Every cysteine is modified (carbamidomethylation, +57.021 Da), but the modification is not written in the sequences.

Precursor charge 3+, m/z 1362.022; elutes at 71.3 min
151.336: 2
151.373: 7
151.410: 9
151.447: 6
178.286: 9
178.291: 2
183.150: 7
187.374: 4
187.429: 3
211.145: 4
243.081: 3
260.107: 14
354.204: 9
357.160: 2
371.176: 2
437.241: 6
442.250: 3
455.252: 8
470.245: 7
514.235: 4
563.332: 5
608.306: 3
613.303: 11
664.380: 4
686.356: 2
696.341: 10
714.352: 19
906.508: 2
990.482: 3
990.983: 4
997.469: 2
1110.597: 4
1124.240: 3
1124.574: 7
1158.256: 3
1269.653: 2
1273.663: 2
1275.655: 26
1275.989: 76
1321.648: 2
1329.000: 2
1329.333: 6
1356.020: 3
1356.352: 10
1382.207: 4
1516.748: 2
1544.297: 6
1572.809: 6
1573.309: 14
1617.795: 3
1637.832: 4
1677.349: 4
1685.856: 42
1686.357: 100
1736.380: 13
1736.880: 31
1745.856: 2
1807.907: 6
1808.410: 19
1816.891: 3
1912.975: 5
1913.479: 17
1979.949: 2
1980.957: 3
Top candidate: VCPIE[Methyl]TPEGPNIGLINSLSVYAQTNEYGFLETPYRK
Estimated confidence: good
Modifications: methylation on E5
Formula: C184H283N45O58S
Calculated monoisotopic mass: 4083.0299 Da
Matched intensity: 87%
Bonds covered: 19 of 35
Protein match: DNA-directed RNA polymerase subunit beta (rpoB, P0A8V4)
Protein's organism: Escherichia coli
Precursor neutral mass: 4083.044 Da
Explained peaks:
mz,ion
1686.36,y30^2+i
1275.99,y34^3+i
1685.86,y30^2
1736.88,y31^2+i
1275.66,y34^3
714.35,b6
1808.41,y32^2+i
1913.48,y34^2+i
260.11,b2
1573.31,y28^2+i
1736.38,y31^2
613.30,b5
1356.35,precursor-17^3
696.34,b6-18
354.20,int PIE[Methyl]
455.25,int PIE[Methyl]T
470.25,b4
1544.30,y27^2
1572.81,y28^2
1807.91,y32^2
1329.33,y35^3+i
1912.98,y34^2
563.33,y4
1382.21,y24^2
990.98,y16^2+i
1677.35,y30-17^2
1110.60,y9
514.24,int CPIE[Methyl]
664.38,y5
990.48,y16^2
1617.80,y13
1980.96,y16+i
442.25,a4
1356.02,precursor-18^3
1816.89,y15
608.31,int PEGPNI
686.36,a6
371.18,int CPI
1979.95,y16
1516.75,y12
1273.66,y10
906.51,y7
997.47,b9
1745.86,y14
357.16,b3
1329.00,y35^3
1321.65,b12

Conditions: organism=Escherichia coli. Experimental condition: fraction: peptide SEC fraction 5. Proteins were cut into peptides with trypsin. Run on Orbitrap Fusion Lumos, fragmented with HCD.